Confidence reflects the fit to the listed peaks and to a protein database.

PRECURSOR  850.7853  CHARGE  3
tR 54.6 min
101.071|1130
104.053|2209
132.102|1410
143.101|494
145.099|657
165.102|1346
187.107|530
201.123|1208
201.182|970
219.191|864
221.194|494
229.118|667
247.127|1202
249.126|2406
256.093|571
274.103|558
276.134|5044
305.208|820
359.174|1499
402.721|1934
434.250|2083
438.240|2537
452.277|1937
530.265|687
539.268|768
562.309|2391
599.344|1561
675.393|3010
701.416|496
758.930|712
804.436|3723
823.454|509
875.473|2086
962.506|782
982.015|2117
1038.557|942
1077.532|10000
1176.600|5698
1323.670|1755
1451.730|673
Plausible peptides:
1. [iTRAQ8plex]-FFPTTAK[iTRAQ8plex]DETSELVEDL, confident
Modified residues: an iTRAQ 8-plex tag on the N-terminus and an iTRAQ 8-plex tag on K7; Elemental formula: C101[13C]14H180N24[15N]2O38; Theoretical neutral mass: 2549.3362 Da; Precursor mass error: -0.8 ppm; Explained intensity: 18%; Protein: Peptidase M13 N-terminal domain-containing protein (C7M84_011757, A0A423T0G7); Specificity: one end was not made by the enzyme; Residues whose order the peaks leave open: P3-K7, T10-E12, V14-E15
Fragment annotation:
101.071|1130 ?
104.053|2209 ?
132.102|1410 y1
143.101|494 ?
145.099|657 ?
165.102|1346 ?
187.107|530 ?
201.123|1208 ?
201.182|970 ?
219.191|864 ?
221.194|494 ?
229.118|667 y2-H2O
247.127|1202 y2
249.126|2406 ?
256.093|571 ?
274.103|558 ?
276.134|5044 ?
305.208|820 whole tag
359.174|1499 ?
402.721|1934 ?
434.250|2083 ?
438.240|2537 ?
452.277|1937 b1
530.265|687 ?
539.268|768 ?
562.309|2391 ?
599.344|1561 b2
675.393|3010 ?
701.416|496 b7++
758.930|712 b8++
804.436|3723 ?
823.454|509 b9++
875.473|2086 ?
962.506|782 ?
982.015|2117 b12++
1038.557|942 b13++
1077.532|10000 ?
1176.600|5698 ?
1323.670|1755 ?
1451.730|673 ?

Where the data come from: Species sampled: Penaeus vannamei. Sample conditions: material: hepatopancreas; treatment: white spot syndrome virus infection; time: 12 h post infection. Protease used: trypsin. Run on Q Exactive HF.